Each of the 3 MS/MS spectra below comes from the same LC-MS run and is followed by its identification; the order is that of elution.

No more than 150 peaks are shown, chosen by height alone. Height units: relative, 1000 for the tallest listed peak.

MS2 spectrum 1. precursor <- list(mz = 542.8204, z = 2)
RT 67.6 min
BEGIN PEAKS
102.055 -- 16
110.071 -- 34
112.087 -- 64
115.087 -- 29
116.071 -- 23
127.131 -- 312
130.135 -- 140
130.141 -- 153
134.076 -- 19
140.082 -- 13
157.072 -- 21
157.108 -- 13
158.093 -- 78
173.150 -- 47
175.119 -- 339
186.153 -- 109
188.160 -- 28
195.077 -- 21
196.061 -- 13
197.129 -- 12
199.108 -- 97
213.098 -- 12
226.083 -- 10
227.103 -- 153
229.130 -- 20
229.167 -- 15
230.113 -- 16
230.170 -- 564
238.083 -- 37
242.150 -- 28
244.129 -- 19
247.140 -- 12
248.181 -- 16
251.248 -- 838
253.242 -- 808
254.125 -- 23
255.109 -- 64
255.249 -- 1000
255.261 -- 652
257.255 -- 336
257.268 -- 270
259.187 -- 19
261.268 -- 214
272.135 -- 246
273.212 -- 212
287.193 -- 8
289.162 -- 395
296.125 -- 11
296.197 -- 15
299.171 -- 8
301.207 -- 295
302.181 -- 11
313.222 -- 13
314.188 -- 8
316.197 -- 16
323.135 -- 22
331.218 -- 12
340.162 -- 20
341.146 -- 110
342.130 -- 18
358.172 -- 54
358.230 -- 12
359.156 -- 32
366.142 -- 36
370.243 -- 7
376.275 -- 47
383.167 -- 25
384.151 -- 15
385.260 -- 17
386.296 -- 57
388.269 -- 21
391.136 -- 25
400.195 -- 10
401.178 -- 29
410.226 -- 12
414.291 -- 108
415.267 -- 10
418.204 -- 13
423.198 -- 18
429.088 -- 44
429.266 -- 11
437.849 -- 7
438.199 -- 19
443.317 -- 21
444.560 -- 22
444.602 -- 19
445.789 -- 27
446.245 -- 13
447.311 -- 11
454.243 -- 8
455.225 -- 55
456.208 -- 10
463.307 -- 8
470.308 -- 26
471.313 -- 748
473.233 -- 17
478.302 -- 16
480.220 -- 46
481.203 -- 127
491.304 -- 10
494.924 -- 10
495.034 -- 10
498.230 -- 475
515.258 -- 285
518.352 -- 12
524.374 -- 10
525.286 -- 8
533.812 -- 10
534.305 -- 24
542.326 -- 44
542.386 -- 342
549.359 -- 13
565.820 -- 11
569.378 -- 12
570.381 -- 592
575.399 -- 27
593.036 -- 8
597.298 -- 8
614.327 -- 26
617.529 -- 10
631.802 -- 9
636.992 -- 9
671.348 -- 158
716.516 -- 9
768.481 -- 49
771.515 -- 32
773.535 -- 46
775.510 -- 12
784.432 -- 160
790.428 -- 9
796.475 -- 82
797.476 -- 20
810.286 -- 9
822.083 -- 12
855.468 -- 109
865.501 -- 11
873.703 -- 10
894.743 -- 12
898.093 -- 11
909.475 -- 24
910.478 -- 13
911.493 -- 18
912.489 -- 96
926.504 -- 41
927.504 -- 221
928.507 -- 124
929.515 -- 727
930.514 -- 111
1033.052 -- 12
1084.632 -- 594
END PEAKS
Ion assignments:
175.12,y1
289.16,y2
418.20,y3
515.26,y4
614.33,y5
671.35,y6
784.43,y7
301.21,b1
414.29,b2
471.31,b3
570.38,b4
796.48,b6
157.11,y1-H2O
158.09,y1-NH3
272.14,y2-NH3
400.20,y3-H2O
401.18,y3-NH3
498.23,y4-NH3
597.30,y5-NH3
273.21,a1
386.30,a2
443.32,a3
542.39,a4
768.48,a6
533.81,precursor-H2O++
534.31,precursor-NH3++
1084.63,precursor
323.14,PEN-H2O internal
341.15,PEN internal
102.06,immonium E
112.09,immonium R-NH3
230.17,cleaved tag
127.13,reporter ion
130.14,reporter ion
130.14,reporter ion
797.48,b6 M+1
Suggested sequence: (+229.16)-ALGVPENR
Probability correct: 99%
Residues whose order the peaks leave open: none

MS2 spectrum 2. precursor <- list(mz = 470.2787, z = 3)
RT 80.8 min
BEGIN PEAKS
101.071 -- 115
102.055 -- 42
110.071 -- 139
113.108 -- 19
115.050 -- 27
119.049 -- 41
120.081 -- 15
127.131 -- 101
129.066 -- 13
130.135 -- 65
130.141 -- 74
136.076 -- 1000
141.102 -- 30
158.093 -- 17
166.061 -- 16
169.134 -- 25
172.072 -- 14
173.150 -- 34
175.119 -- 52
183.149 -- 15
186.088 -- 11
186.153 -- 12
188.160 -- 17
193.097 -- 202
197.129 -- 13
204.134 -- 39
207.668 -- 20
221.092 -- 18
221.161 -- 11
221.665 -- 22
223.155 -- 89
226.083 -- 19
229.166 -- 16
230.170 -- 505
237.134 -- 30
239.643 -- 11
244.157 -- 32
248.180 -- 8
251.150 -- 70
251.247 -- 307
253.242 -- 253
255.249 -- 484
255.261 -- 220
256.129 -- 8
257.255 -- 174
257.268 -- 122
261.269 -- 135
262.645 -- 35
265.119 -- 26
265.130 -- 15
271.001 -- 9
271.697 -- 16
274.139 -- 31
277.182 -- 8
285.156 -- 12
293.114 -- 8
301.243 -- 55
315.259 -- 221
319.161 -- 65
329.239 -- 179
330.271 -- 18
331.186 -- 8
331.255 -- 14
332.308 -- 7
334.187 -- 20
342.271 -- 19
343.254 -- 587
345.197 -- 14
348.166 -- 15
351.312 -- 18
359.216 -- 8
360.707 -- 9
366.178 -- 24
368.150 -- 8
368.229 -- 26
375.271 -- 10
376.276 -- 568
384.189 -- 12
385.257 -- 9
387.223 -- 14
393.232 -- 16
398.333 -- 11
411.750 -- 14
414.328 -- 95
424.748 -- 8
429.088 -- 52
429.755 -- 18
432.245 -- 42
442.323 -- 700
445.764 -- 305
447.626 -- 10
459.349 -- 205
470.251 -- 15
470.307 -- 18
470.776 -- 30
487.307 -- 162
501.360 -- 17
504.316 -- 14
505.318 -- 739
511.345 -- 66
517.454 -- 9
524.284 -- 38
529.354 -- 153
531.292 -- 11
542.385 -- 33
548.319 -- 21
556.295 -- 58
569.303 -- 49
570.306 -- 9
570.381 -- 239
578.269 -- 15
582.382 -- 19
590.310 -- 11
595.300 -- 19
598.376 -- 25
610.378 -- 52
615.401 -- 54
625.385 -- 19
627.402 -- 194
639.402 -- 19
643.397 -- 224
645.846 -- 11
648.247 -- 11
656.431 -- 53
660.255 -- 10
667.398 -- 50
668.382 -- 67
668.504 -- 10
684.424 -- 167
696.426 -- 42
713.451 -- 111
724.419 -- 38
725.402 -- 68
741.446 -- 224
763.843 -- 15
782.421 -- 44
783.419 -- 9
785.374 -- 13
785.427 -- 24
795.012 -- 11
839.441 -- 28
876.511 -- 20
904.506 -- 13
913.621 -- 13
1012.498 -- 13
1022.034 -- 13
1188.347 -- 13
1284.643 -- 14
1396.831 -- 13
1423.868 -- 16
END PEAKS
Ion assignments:
376.28,y1
505.32,y2
668.38,y3
725.40,y4
782.42,y5
839.44,y6
343.25,b1
442.32,b2
570.38,b3
627.40,b4
684.42,b5
741.45,b6
904.51,b7
487.31,y2-H2O
244.16,y2-H2O++
610.38,b4-NH3
667.40,b5-NH3
724.42,b6-NH3
315.26,a1
414.33,a2
542.39,a3
656.43,a5
713.45,a6
876.51,a7
115.05,GG internal
158.09,QG-CO internal
172.07,GGG internal
186.09,QG internal
193.10,GY-CO internal
221.09,GY internal
265.12,YE-CO internal
285.16,VQG internal
293.11,YE internal
101.07,immonium Q
102.06,immonium E
136.08,immonium Y
230.17,cleaved tag
127.13,reporter ion
130.14,reporter ion
130.14,reporter ion
783.42,y5 M+1
Suggested sequence: (+229.16)-IVQGGGYEK(+229.16)
Probability correct: 99%
Residues whose order the peaks leave open: none

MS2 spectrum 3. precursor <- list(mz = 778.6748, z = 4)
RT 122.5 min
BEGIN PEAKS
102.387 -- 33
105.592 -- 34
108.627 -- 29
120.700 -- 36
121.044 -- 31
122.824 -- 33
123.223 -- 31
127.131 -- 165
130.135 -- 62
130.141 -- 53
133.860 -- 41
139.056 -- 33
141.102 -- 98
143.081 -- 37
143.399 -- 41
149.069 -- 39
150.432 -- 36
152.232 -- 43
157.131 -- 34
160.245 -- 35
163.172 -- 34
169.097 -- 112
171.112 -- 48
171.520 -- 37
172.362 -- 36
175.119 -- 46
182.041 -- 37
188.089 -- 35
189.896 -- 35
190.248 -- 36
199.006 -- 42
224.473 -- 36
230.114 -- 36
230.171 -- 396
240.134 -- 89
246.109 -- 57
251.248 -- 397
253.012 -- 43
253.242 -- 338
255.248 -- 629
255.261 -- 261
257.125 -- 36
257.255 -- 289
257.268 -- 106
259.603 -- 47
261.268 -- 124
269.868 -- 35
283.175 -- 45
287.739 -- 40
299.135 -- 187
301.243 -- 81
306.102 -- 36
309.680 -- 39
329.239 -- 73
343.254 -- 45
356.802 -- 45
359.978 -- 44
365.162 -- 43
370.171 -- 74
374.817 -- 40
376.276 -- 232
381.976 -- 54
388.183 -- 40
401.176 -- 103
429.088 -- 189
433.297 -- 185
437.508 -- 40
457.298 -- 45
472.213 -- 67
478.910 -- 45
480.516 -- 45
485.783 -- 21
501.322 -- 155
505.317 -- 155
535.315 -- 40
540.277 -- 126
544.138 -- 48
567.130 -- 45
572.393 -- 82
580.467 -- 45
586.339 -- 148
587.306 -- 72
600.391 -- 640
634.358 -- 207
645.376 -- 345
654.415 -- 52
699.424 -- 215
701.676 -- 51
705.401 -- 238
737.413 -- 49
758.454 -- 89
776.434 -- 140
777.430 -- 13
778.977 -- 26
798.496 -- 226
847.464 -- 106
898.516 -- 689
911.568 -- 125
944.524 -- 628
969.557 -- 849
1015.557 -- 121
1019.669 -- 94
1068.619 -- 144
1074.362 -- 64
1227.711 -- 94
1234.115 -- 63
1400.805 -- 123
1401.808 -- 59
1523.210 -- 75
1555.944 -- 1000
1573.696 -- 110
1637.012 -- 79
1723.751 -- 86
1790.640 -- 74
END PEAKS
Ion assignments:
376.28,y1
505.32,y2
634.36,y3
705.40,y4
776.43,y5
847.46,y6
944.52,y7
1015.56,y8
343.25,b1
501.32,b3
600.39,b4
898.52,b8
969.56,b9
1068.62,b10
572.39,a4
230.11,SAA internal
240.13,AAP internal
246.11,ASS internal
257.13,GGAA internal
299.14,PSGG internal
370.17,PSGGA internal
230.17,cleaved tag
127.13,reporter ion
130.14,reporter ion
130.14,reporter ion
777.43,y5 M+1
Suggested sequence: (+229.16)-LASVPSGGAVAVASSAAAGSGGAAAPAAAEEK(+229.16)
Probability correct: 90%
Residues whose order the peaks leave open: A2-S3, P5-G8, A11-A24

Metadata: In terms of species, the sample is from Cyprinodon variegatus. Experimental condition: run type: fraction series; material: liver; sex: male; TMT mix: 5 ethinyl estradiol 100 ng/L pools and 5 solvent control (DMSO) pools; time: 7 days exposure. The digest was prepared with trypsin. Acquisition was done on LTQ Orbitrap Elite.